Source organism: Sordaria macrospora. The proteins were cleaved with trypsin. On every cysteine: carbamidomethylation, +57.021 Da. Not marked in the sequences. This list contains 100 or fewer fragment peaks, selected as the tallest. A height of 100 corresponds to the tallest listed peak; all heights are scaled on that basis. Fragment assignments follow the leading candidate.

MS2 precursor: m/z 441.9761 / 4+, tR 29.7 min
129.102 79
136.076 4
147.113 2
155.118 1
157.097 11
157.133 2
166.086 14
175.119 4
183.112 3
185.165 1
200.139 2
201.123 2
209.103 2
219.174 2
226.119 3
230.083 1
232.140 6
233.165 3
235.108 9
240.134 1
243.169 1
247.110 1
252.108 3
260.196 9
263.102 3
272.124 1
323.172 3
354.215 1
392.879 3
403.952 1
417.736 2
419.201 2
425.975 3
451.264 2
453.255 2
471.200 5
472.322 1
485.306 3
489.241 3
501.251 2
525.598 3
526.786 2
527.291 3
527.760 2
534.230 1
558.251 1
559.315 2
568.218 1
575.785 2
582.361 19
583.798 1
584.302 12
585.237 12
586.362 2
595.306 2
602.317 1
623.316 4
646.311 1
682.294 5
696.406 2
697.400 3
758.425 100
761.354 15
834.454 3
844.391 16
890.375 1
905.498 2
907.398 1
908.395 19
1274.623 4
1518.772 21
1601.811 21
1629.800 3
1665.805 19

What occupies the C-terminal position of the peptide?
Residue: arginine (R).

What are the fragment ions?
175.12 y1, 183.11 b2-64, 232.14 y2, 247.11 b2, 323.17 y5^2+, 392.88 y9^3+, 419.20 internal DRF, 425.98 p-64^4+, 489.24 y4, 527.29 internal LRQE, 534.23 internal DRFD, 758.43 y6, 1274.62 y10-17, 1518.77 y12, 1601.81 y13-64, 1665.81 y13

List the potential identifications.
VM(ox)NLDRFDLRQEGR, 0.99
Further peaks fit a co-eluting peptide: GVDFAHNPPQKL (3+), giving 157.10 b2, 260.20 y2, 272.12 b3, 485.31 y4, 582.36 y5, 696.41 y6